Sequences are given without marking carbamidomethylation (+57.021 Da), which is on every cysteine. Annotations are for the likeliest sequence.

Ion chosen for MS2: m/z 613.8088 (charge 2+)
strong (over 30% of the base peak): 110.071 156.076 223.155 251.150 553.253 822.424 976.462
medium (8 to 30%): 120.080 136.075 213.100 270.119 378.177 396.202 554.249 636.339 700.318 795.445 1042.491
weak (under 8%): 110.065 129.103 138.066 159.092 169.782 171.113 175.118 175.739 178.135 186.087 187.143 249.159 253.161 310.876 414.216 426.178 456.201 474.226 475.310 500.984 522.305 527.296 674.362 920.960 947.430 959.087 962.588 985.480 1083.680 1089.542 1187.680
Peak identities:
- y1 +H, 156.08
- y2 +G, 213.10
- y3 +G, 270.12
- y4 +W, 456.20
- y5 +P, 553.25
- y6 +F, 700.32
- y8 +YI, 976.46
- y9 +L, 1089.54
- b2 +HL, 251.15
- b3 +Y, 414.22
- b4 +I, 527.30
- b5 +F, 674.36
- y1-H2O, 138.07
- b3-H2O, 396.20
- a2, 223.16
- imm. H, 110.07
- imm. F, 120.08
- imm. Y, 136.08
- imm. W, 159.09
Peptide: HLYIFPWGGH
Certainty: very high, 99%
Close rivals: none
Modifications: none; Elemental formula: C62H79N15O12; Calculated mass: 1225.6033 Da; Error: -0.2 ppm; Matched intensity: 71%; Bond coverage: 9 of 9; Source protein: Schlafen family member 11 (SLFN11, Q7Z7L1); Protein positions: 892-901; Organism: Homo sapiens

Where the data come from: The sample was taken from Homo sapiens. Conditions of this sample: extract: diGly (K-epsilon-GG) ubiquitin remnant enrichment; method: triplex SILAC (light/medium/heavy), basic reversed-phase fractionation, Q Exactive; silac mix: light DMSO, medium lenalidomide 1 uM, heavy lenalidomide 10 uM; fraction: 8. The method of fragmentation was HCD.